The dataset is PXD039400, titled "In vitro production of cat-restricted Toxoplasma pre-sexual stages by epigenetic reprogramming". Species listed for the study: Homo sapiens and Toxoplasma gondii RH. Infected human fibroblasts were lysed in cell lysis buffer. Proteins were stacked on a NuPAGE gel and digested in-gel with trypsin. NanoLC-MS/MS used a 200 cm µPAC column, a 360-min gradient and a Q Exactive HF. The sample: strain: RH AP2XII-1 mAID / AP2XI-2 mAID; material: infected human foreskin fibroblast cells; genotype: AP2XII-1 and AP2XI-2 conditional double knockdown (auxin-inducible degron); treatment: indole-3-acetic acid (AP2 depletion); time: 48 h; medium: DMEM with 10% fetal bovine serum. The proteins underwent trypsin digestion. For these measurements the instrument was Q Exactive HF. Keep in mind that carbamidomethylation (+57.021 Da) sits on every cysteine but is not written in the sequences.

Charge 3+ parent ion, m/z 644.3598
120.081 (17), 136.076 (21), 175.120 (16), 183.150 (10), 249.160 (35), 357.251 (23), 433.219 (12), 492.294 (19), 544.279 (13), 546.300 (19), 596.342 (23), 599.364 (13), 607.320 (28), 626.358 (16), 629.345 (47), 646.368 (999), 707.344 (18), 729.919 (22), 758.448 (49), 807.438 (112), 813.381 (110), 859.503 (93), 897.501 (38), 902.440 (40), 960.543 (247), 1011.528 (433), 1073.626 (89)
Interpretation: FDPLTGNLLTTLVENKR - 0.90
Formula: C86H143N23O27
Calculated mass: 1930.0524 Da
Backbone bonds with an ion: 7 of 16
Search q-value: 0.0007
Taxon: Toxoplasma gondii
Precursor neutral mass: 1930.058 Da
Residues whose order the peaks leave open: F1-L4, T5-L8, L12-V13, E14-K16
Ion assignments: {"y1": 175.120, "y4": 546.300, "y6": 758.448, "y7": 859.503, "y8": 960.543, "y9": 1073.626, "y13++": 729.919, "internal PLTGNL": 596.342, "immonium F": 120.081}